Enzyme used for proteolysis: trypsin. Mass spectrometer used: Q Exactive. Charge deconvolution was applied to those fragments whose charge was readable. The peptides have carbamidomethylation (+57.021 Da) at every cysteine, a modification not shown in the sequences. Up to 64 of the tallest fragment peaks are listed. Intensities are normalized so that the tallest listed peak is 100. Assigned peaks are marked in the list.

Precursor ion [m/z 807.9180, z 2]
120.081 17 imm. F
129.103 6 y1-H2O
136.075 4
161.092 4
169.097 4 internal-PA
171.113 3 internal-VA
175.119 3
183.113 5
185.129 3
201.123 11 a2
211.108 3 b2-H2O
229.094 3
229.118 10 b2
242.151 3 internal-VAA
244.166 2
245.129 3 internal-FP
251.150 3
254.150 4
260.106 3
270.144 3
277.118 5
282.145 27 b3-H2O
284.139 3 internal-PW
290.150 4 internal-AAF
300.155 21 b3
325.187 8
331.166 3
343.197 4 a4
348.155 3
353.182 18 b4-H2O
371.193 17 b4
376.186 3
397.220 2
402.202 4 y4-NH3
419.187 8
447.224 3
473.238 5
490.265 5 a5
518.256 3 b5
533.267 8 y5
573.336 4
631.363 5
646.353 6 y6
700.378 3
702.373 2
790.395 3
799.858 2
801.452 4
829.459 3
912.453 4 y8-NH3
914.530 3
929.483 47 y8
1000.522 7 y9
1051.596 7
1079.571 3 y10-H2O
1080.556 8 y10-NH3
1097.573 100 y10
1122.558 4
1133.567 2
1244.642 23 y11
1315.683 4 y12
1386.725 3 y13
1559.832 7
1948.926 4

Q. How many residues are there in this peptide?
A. Its length is 15 residues.

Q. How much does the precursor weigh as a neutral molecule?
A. Mass (neutral) 1613.821 Da, computed as (m/z − 1.00728) × 2.

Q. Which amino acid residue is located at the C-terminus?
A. Lysine, symbol K.

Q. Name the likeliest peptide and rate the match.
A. EVAAFPAPWLNGTNK (confident)